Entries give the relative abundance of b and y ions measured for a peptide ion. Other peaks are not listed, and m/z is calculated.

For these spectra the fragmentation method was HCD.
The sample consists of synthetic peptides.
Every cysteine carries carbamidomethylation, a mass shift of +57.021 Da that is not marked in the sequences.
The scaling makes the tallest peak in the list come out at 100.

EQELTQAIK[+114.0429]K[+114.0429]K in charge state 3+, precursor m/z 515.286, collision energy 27
<pre>
147.113[46%] "y1"
258.108[11%] "b2"
316.198[10%] "y3^2"
372.740[16%] "y4^2"
389.251[15%] "y2"
408.259[20%] "y5^2"
472.288[15%] "y6^2"
500.235[12%] "b4"
522.812[100%] "y7^2"
579.354[42%] "y8^2"
631.389[37%] "y3"
643.875[60%] "y9^2"
699.373[16%] "b10^2"
744.473[15%] "y4"
815.510[34%] "y5"
943.568[7%] "y6"
1044.616[7%] "y7"
</pre>

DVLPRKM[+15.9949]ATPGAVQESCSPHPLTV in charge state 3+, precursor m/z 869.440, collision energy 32
<pre>
110.071[10%] "imm H"
118.086[3%] "y1"
215.103[100%] "b2"
219.134[26%] "y2"
328.187[17%] "b3"
332.218[5%] "y3"
429.271[75%] "y4"
464.258[6%] "b8^2"
514.781[6%] "b9^2"
563.308[5%] "b10^2"
566.330[32%] "y5"
581.341[15%] "b5"
591.819[4%] "b11^2"
627.337[32%] "b12^2"
663.382[56%] "y6"
676.871[23%] "b13^2"
709.436[10%] "b6"
740.901[15%] "b14^2"
750.414[16%] "y7"
789.883[23%] "y15^2"
805.422[12%] "b15^2"
848.938[3%] "b16^2"
856.471[5%] "b7"
910.445[22%] "y8"
927.508[14%] "b8"
972.469[4%] "b18^2"
997.477[44%] "y9"
1028.556[34%] "b9"
1089.525[10%] "b20^2"
1126.520[42%] "y10"
1140.067[8%] "y21^2"
1253.667[11%] "b12"
1254.578[23%] "y11"
1352.735[8%] "b13"
1353.647[11%] "y12"
1578.758[3%] "y15"
</pre>

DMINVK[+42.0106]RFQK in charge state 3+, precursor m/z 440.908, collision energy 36
<pre>
147.113[47%] "y1"
247.075[40%] "b2"
275.171[3%] "y2"
374.727[11%] "y5^2"
422.240[13%] "y3"
424.261[38%] "y6^2"
450.242[8%] "b7^2"
481.283[61%] "y7^2"
537.825[34%] "y8^2"
578.341[32%] "y4"
603.345[3%] "y9^2"
748.446[100%] "y5"
847.515[65%] "y6"
961.558[63%] "y7"
</pre>